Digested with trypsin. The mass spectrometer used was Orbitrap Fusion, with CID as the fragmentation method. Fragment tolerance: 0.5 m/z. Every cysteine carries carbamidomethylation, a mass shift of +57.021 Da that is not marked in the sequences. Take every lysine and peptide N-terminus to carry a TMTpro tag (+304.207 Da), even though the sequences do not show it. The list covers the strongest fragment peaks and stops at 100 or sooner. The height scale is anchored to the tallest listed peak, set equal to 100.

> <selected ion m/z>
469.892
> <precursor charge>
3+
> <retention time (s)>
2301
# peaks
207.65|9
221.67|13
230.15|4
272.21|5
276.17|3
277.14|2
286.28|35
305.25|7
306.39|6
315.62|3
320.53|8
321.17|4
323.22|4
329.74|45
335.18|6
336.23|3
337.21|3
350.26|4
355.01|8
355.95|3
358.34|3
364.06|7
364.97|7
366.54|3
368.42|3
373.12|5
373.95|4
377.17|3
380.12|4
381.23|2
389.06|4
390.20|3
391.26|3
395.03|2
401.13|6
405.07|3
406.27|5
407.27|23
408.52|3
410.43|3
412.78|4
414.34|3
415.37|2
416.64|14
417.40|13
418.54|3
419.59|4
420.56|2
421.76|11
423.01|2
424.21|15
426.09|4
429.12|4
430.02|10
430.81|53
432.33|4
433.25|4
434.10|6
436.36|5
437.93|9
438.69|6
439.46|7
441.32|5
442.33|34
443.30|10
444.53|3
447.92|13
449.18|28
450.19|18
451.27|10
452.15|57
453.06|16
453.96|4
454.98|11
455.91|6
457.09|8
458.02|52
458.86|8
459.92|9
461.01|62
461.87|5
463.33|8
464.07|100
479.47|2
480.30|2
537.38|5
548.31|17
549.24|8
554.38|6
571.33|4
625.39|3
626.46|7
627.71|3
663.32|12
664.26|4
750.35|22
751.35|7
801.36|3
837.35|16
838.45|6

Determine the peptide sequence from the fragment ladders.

The 3+ precursor at m/z 469.892 corresponds to a neutral mass of 1406.654 Da.

From a start of water plus a proton (19.018), the y ions read from the C-terminal end:
y2 335.18: +316.16 = maybe C(+57.02) + R; order not shown
y3 449.18: +114.00 = N
y4 548.31: +99.13 = V
y5 663.32: +115.01 = D
y6 750.35: +87.03 = S
y7 837.35: +87.00 = S
From the final y ion to the whole peptide (MH+): 570.31 = maybe E + H, after taking off the terminal +304.21; order not shown

b fragments, read from the N-terminus, starting with one proton (1.007):
b1 442.33: +441.32 = H with the terminal +304.21
b2 571.33: +129.00 = E

Result: HESSDVN[316.16], incomplete where a mass is shown.

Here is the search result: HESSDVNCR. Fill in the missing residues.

C(cam)R weighs 316.132, for the gap of 316.16.
The whole peptide comes to 1406.653 Da, against 1406.654 measured.

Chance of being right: 99%
Assignments: {"y(2)": 335.18, "y(3)": 449.18, "y(4)": 548.31, "y(5)": 663.32, "y(6)": 750.35, "y(7)": 837.35, "b(1)": 442.33, "b(1)^2": 221.67, "b(2)": 571.33, "b(2)^2": 286.28, "b(3)^2": 329.74, "b(5)^2": 430.81, "b(5)-H2O^2": 421.76, "a(1)": 414.34, "precursor-H2O^3": 464.07, "b(1) M+1": 443.30, "y(4) M+1": 549.24, "y(5) M+1": 664.26, "y(6) M+1": 751.35, "y(7) M+1": 838.45}